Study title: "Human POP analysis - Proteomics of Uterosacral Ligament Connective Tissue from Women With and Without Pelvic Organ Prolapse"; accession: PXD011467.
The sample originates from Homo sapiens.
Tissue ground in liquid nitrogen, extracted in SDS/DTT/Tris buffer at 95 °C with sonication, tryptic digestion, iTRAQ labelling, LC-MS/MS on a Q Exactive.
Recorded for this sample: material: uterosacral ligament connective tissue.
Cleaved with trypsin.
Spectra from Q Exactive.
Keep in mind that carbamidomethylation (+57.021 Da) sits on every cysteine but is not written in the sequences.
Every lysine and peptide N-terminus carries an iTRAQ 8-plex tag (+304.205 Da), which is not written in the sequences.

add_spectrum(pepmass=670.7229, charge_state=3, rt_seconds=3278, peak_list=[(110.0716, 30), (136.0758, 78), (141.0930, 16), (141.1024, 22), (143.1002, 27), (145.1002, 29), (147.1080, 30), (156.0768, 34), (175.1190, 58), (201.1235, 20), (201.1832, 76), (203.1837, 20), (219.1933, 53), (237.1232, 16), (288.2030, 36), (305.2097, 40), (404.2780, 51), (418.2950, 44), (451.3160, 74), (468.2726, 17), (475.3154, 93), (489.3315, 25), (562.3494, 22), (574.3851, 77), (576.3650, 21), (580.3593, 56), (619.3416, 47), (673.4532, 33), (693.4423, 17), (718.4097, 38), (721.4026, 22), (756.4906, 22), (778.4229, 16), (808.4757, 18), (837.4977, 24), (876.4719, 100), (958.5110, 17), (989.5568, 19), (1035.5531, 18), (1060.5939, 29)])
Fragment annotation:
451.3160	y1
580.3593	y2
693.4423	y3
837.4977	y5
418.2950	b1
489.3315	b2
576.3650	b3
876.4719	b7
989.5568	b8
1060.5939	b9
562.3494	y2-H2O
305.2097	cleaved tag
Peptide: LASGGADLALGSIEK
Estimated probability: 99%
Runners-up: none in contention
Chemical formula: C74[13C]14H152N22[15N]2O28
Calculated mass: 2009.1618 Da
Error: -7.4 ppm
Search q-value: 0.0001
Species: Homo sapiens
Measured neutral mass: 2009.147 Da
Order not shown by the fragments: G4-D7, G11-S12